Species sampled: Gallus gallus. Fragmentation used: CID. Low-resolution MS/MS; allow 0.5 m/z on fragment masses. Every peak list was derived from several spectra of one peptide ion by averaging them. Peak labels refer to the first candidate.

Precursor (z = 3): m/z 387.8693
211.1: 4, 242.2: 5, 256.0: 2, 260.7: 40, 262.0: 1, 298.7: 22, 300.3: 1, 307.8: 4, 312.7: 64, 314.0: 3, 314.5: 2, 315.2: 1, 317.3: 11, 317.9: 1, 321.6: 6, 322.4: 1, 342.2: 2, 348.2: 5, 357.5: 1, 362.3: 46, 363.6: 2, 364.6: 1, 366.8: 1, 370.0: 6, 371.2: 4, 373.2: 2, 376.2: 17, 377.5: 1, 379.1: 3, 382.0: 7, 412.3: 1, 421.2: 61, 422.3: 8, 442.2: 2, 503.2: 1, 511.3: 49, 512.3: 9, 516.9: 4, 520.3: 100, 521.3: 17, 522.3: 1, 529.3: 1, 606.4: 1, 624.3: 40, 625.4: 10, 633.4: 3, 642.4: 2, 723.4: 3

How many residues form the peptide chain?
Residues: 10.

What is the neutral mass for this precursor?
Computed: 1160.586 Da. Method: (m/z − 1.00728) × 3.

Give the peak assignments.
421.2 -> y3; 211.1 -> y3^2; 520.3 -> y4; 260.7 -> y4^2; 633.4 -> y5; 317.3 -> y5^2; 516.9 -> y9^2; 642.4 -> b6; 321.6 -> b6^2; 312.7 -> b6-18^2; 723.4 -> b7-18; 362.3 -> b7-18^2; 382.0 -> parent-18^3; 422.3 -> y3 isotope; 521.3 -> y4 isotope

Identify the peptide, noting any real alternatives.
EGKDVLVC[+57.0215]NK, probability 99%

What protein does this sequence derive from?
Ovomucoid (P01005), residues 39 to 48.

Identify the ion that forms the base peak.
mz=520.3; ion=y4; description=the last 4 residues (VCNK), charge 1+

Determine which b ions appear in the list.
b6.